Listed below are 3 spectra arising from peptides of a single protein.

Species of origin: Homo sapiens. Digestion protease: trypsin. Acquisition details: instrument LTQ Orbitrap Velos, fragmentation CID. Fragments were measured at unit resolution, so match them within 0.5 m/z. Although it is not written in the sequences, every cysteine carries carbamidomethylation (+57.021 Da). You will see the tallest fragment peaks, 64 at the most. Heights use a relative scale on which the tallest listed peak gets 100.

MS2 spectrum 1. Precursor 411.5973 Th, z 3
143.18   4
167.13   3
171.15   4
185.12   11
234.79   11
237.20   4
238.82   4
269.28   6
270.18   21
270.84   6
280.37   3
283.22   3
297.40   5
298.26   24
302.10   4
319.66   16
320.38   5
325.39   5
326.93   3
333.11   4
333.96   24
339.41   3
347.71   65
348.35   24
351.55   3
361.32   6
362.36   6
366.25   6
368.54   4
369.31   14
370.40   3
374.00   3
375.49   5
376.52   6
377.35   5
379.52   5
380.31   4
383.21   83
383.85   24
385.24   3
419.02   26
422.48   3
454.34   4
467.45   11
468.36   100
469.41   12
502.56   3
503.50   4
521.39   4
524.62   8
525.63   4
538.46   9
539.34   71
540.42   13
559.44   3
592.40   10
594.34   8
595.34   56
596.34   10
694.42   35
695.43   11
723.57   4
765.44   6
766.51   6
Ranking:
  IR[Label:13C(6)15N(4)]PFAVAAVLR[Label:13C(6)15N(4)], probability 0.99
Annotation: 185.12 = y1 | 468.36 = y4 | 234.79 = y4^2 | 539.34 = y5 | 270.18 = y5^2 | 319.66 = y6^2 | 595.34 = b5 | 694.42 = b6 | 347.71 = b6^2 | 765.44 = b7 | 383.21 = b7^2 | 419.02 = b8^2 | 167.13 = y1-18 | 298.26 = y2 or b5^2 | 469.41 = y4 13C | 540.42 = y5 13C | 596.34 = b5 13C | 695.43 = b6 13C

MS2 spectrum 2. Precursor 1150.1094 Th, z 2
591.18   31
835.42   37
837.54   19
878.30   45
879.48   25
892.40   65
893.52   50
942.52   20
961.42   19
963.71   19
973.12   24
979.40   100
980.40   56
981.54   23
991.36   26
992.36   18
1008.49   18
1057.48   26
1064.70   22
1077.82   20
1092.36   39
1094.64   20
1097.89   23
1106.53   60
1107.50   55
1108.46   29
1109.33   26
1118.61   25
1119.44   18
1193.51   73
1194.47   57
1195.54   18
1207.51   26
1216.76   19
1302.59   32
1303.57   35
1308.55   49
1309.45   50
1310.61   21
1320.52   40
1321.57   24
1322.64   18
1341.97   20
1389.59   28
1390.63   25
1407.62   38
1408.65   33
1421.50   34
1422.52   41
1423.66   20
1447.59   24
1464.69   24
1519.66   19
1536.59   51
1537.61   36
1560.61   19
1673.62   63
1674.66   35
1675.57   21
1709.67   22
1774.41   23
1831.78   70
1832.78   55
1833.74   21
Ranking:
  ALVAIGTHDLDTLSGPFTYTAK[Label:13C(6)15N(2)], probability 0.99
Annotation: 591.18 = y5 | 835.42 = y7 | 892.40 = y8 | 979.40 = y9 | 1092.36 = y10 | 1193.51 = y11 | 1308.55 = y12 | 1421.50 = y13 | 1536.59 = y14 | 1673.62 = y15 | 837.54 = y15^2 | 1831.78 = y17 | 973.12 = y18^2 | 1008.49 = y19^2 | 878.30 = b9 | 991.36 = b10 | 1106.53 = b11 | 1207.51 = b12 | 1320.52 = b13 | 1407.62 = b14 | 1464.69 = b15 | 961.42 = y9-18 | 1519.66 = y14-17 | 1302.59 = b13-18 | 1389.59 = b14-18 | 879.48 = b9 13C | 980.40 = y9 13C | 992.36 = b10 13C | 1194.47 = y11 13C | 1309.45 = y12 13C | 1321.57 = b13 13C | 1390.63 = b14-18 13C | 1408.65 = b14 13C | 1537.61 = y14 13C | 1674.66 = y15 13C | 1832.78 = y17 13C

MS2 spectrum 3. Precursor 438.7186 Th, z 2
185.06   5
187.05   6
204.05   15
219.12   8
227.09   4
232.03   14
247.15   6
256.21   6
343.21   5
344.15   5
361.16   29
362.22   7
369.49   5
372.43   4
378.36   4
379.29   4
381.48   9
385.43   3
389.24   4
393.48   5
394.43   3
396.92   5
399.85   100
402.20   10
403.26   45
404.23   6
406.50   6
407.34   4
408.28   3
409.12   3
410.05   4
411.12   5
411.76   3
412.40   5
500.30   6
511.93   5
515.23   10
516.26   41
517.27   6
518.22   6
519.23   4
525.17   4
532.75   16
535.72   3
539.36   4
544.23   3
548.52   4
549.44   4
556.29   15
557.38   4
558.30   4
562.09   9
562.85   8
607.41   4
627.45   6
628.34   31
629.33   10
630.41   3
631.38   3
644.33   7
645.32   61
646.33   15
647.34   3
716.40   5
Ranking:
  CAEIFAR[Label:13C(6)15N(4)], probability 0.99
Annotation: 185.06 = y1 | 256.21 = y2 | 403.26 = y3 | 516.26 = y4 | 645.32 = y5 | 716.40 = y6 | 232.03 = b2 | 361.16 = b3 | 628.34 = y5-17 | 204.05 = a2 | 362.22 = b3 13C | 404.23 = y3 13C | 517.27 = y4 13C | 629.33 = y5-17 13C | 646.33 = y5 13C

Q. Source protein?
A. Phenylalanine--tRNA ligase beta subunit (FARSB, Q9NSD9).

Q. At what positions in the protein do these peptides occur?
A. IRPFAVAAVLR (117-127), ALVAIGTHDLDTLSGPFTYTAK (155-176), CAEIFAR (548-554).

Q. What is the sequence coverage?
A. 7% coverage, from 40 of 589 residues.